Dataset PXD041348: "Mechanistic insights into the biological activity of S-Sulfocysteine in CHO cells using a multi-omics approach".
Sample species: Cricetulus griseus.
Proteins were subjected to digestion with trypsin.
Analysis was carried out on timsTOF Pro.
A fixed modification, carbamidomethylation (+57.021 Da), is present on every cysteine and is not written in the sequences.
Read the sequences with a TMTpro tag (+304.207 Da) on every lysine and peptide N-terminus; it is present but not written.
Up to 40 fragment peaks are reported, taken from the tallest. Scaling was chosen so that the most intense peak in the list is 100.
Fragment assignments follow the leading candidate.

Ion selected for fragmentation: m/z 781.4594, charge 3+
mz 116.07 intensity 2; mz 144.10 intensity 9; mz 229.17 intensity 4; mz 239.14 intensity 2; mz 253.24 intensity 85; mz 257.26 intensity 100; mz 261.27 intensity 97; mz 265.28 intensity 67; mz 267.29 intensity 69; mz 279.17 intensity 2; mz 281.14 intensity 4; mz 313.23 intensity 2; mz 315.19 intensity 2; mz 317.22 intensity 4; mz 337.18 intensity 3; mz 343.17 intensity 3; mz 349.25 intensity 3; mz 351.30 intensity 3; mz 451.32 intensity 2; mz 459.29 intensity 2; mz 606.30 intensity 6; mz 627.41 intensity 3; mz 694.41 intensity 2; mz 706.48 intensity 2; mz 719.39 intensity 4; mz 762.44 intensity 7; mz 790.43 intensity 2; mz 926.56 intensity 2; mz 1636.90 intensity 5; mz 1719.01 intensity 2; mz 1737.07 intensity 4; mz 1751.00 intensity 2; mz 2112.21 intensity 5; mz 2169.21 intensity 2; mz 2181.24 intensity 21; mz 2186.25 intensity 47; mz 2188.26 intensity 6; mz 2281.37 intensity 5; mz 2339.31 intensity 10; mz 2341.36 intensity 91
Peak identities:
ion	m/z
y1	451.32
y4	706.48
y6^2+	627.41
y11	1737.07
y12^2+	926.56
b3	606.30
b4	719.39
b5	790.43
b10	1636.90
Possible sequences: {"EGDLALADKDLAAK": 0.85}
Mods: only the fixed ones
Elemental formula: C85[13C]21H179N19[15N]6O32
Monoisotopic mass: 2341.3675 Da
Precursor mass error: -4.7 ppm
Matched intensity: 4%
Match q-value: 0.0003
Protein match: Protein AHNAK2 isoform X2 (Ahnak2, A0A9J7FZR3)
Organism: Cricetulus griseus
Precursor neutral mass: 2341.356 Da
Peptide ends: one end was not made by the enzyme
Stretches of unproven order: E1-G2, L6-D8, K9-D10, L11-A13